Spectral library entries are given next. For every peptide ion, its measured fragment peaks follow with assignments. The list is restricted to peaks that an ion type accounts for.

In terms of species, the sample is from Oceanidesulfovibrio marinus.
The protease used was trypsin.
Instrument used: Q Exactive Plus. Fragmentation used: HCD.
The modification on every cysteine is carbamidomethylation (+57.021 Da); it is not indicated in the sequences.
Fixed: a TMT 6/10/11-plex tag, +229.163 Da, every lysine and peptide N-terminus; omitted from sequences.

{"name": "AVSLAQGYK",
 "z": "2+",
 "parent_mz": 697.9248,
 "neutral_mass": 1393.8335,
 "mz": [136.075,230.170,273.212,301.207,372.280,376.275,400.275,487.306,539.338,582.382,600.391,671.430,688.920,724.419,795.455,799.488,856.510,908.539,995.573,1019.578,1094.641],
 "intensity": [2379,10000,1582,5304,1377,5252,5192,3335,1309,715,2636,2695,1955,2511,3319,2035,855,1315,3326,919,2134],
 "assignment": ["imm. Y","tag ion","a1","b1","a2","y1","b2","b3","y2","b4-H2O","b4","b5","p-H2O++","y4","y5","b6","b7","y6","y7","b8","y8"]}
Chance of being right: 0.99

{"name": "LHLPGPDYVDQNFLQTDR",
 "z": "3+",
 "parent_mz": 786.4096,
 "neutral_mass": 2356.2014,
 "mz": [101.071,120.080,136.075,155.081,175.119,213.087,230.170,244.092,270.108,290.145,297.202,315.259,343.253,345.728,358.135,367.160,374.238,376.149,391.193,452.318,480.278,480.313,502.227,519.251,530.224,561.810,565.402,593.396,611.345,629.290,632.335,668.858,732.889,747.471,779.404,789.908,863.445,863.945,874.405,876.422,882.914,893.448,959.552,1004.479,1021.505,1119.507,1122.610,1136.532,1221.679,1235.600,1398.665],
 "intensity": [275,405,839,568,2467,911,630,389,386,524,742,602,1882,394,265,3787,1481,562,1696,722,6738,5757,1296,1752,790,3303,1350,10000,991,379,2231,1544,544,1236,1758,739,311,376,247,243,892,1804,603,1127,1729,575,277,4143,249,1147,603],
 "assignment": ["imm. Q","imm. F","imm. Y","int. PG","y1","int. PD","tag ion","int. DQ","int. GPD","y2","b3++","a1","b1","b4++","int. DQN","int. PGPD","b5++","int. PDY","y3","a2","b7++","b2","y4-NH3","y4","int. PGPDY","b8++","a3","b3","b9++","int. PGPDYV","y5","b10++","b11++","b5","y6","b12++","b13++","b13++ isotope","y15-NH3++","y7-NH3","y15++","y7","b7","y8-NH3","y8","y9-NH3","b8","y9","b9","y10","y11"]}
Chance of being right: 0.99

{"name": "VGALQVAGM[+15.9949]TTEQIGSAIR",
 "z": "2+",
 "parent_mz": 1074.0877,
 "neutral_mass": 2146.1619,
 "mz": [175.119,230.170,271.176,301.243,329.238,359.239,386.259,429.300,457.296,486.265,503.292,542.385,570.381,616.377,670.445,698.439,744.436,769.513,797.507,868.545,873.477,925.563,974.522,1042.089,1065.084,1215.633,1279.625,1286.669,1350.663,1385.737,1449.736,1513.787,1626.869],
 "intensity": [744,983,101,683,980,179,304,186,895,106,387,210,843,139,105,1077,293,134,932,673,118,140,228,10000,325,313,184,487,391,268,140,172,108],
 "assignment": ["y1","tag ion","y2-NH3","a1","b1","y3","b2","a3","b3","y5-NH3","y5","a4","b4","y6","a5","b5","y7","a6","b6","b7","y8","b8","y9","p-CH4SO++","p-H2O++","y12-CH4SO","y12","y13-CH4SO","y13","b12-H2O","y14","b13-H2O","b14-H2O"]}
Chance of being right: 0.99